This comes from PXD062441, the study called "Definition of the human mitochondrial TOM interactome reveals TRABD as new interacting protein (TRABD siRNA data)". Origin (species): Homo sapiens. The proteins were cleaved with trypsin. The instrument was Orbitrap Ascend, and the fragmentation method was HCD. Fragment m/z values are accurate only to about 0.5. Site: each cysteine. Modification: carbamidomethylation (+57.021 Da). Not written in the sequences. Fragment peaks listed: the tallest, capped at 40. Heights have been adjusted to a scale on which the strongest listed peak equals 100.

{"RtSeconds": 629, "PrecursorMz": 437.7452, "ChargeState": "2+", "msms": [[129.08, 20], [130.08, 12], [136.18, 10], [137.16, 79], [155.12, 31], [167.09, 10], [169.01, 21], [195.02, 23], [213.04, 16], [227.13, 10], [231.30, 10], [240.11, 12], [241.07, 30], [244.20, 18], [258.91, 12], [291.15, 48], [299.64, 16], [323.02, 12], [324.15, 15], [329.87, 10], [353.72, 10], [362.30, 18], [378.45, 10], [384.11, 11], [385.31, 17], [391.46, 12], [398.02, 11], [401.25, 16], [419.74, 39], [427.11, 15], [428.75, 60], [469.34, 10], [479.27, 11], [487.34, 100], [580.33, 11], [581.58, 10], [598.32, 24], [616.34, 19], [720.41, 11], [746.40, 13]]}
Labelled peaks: 487.34 y(4); 137.16 y(1)-H2O; 428.75 p-H2O^2+; 291.15 y(2); 155.12 y(1); 241.07 b(2)-H2O; 598.32 y(5)-H2O; 616.34 y(5); 244.20 y(4)^2+; 258.91 b(2); 720.41 b(6)
First choice: EEEPVK[Label:13C(6)15N(2)]K[Label:13C(6)15N(2)]
Reliability: very high, 99%
Alternatives: none found
Mods: a heavy SILAC label on K6 and a heavy SILAC label on K7; Molecular formula: C25[13C]12H63N5[15N]4O14; Precursor error: -2.3 ppm; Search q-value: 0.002; Residues whose order the peaks leave open: P4-V5